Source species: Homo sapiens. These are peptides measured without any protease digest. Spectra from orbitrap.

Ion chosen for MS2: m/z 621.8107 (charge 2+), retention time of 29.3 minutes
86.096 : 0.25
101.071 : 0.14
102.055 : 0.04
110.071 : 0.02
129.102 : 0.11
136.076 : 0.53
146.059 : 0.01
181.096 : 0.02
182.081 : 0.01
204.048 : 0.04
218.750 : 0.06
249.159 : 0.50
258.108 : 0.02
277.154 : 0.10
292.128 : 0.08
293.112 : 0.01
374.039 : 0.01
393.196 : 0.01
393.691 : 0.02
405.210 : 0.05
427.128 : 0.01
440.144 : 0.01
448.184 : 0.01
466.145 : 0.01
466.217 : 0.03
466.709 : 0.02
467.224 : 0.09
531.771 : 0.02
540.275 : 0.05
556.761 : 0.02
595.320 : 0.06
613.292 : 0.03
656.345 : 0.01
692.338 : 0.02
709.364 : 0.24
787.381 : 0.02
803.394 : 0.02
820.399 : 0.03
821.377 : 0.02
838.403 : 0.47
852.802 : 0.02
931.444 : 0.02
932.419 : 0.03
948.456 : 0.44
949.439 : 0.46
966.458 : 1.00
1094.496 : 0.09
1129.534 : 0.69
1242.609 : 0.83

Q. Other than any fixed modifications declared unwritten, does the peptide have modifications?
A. No.

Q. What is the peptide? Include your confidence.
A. LYQENKREY
P(correct): 0.99
Alternatives: none found

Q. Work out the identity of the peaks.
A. 966.458: y7; 1242.609: precursor; 1129.534: y8; 136.076: immonium Y; 249.159: a2; 838.403: y6; 949.439: y7-NH3; 948.456: y7-H2O; 86.096: immonium L/I; 709.364: y5; 101.071: immonium Q; 277.154: b2; 467.224: y3; 292.128: YQ internal; 595.320: y4; 405.210: b3; 102.055: immonium E; 820.399: y6-H2O; 613.292: precursor-NH3++; 692.338: y5-NH3; 821.377: y6-NH3; 258.108: QE internal; 556.761: y8-NH3++; 293.112: y2-H2O; 182.081: y1